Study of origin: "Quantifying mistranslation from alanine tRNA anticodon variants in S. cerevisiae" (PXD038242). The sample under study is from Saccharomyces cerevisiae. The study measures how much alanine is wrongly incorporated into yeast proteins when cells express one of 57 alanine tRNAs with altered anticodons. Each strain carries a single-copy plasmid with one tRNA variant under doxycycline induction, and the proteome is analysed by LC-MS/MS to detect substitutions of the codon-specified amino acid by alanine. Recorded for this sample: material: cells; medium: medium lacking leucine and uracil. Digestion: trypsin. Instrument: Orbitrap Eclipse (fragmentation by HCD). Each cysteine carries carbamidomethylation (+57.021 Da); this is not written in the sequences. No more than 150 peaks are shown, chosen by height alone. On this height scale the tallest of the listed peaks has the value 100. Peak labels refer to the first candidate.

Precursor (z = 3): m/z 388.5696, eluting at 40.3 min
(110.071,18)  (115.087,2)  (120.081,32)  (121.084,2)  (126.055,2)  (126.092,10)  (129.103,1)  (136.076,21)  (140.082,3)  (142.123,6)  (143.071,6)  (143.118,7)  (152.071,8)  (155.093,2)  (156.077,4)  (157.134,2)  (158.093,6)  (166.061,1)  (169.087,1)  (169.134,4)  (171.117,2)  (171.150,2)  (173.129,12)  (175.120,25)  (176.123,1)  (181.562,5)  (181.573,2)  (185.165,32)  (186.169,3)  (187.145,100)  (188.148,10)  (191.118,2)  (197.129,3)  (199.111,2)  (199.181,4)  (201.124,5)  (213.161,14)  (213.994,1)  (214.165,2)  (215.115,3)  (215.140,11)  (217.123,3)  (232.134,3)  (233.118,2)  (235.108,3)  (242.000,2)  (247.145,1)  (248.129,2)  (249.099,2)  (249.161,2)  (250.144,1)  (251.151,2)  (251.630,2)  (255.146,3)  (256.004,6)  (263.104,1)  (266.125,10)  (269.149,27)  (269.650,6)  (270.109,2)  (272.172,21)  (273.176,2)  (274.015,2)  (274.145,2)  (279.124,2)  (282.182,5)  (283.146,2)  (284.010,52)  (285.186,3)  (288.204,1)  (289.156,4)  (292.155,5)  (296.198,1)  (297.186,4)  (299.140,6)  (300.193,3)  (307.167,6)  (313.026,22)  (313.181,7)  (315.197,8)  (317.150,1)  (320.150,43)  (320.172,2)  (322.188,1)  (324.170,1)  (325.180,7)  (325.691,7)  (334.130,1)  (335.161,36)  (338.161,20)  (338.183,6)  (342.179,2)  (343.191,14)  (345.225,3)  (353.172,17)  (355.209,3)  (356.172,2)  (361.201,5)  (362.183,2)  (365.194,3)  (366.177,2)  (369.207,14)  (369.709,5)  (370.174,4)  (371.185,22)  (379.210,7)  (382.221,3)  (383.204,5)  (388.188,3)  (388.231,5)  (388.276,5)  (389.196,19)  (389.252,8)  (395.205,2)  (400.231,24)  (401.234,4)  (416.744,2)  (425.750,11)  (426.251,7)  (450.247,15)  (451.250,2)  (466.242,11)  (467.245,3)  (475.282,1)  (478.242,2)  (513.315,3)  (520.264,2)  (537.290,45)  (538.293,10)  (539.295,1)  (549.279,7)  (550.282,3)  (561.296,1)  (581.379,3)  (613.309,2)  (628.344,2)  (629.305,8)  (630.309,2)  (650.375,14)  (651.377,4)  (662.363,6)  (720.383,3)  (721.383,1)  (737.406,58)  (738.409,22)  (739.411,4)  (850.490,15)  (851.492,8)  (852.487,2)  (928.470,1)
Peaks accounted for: 175.120 is y1 +R | 272.172 is y2 +P | 400.231 is y3 +Q | 537.290 is y4 +H | 269.149 is y4^2 | 650.375 is y5 +I | 325.691 is y5^2 | 737.406 is y6 +S | 369.207 is y6^2 | 850.490 is y7 +L | 425.750 is y7^2 | 475.282 is y8^2 +V | 215.140 is b2 +TL | 158.093 is y1-NH3 | 255.146 is y2-NH3 | 382.221 is y3-H2O | 383.204 is y3-NH3 | 520.264 is y4-NH3 | 720.383 is y6-NH3 | 416.744 is y7-H2O^2 | 197.129 is b2-H2O | 296.198 is b3-H2O | 187.145 is a2 | 282.182 is internal VLS-H2O | 300.193 is internal VLS | 320.172 is internal SIH-H2O | 338.183 is internal SIH | 379.210 is internal IHQ | 466.242 is internal SIHQ | 110.071 is immonium H | 176.123 is y1 M+1 | 188.148 is a2 M+1 | 269.650 is y4^2 M+1 | 273.176 is y2 M+1 | 369.709 is y6^2 M+1 | 401.234 is y3 M+1 | 426.251 is y7^2 M+1 | 467.245 is internal SIHQ M+1 | 538.293 is y4 M+1 | 539.295 is y4 M+2 | 651.377 is y5 M+1 | 721.383 is y6-NH3 M+1 | 738.409 is y6 M+1 | 739.411 is y6 M+2 | 851.492 is y7 M+1
Candidate: TLVLSIHQPR
P(correct): 0.99
Formula: C52H90N16O14
Precursor error: +4.1 ppm
Intensity explained: 45%
Backbone bonds with an ion: 8 of 9
Protein: Probable ATP-dependent permease (ADP1, P25371)
Organism: Saccharomyces cerevisiae
Neutral mass: 1162.687 Da
Order taken from the database: T1-L2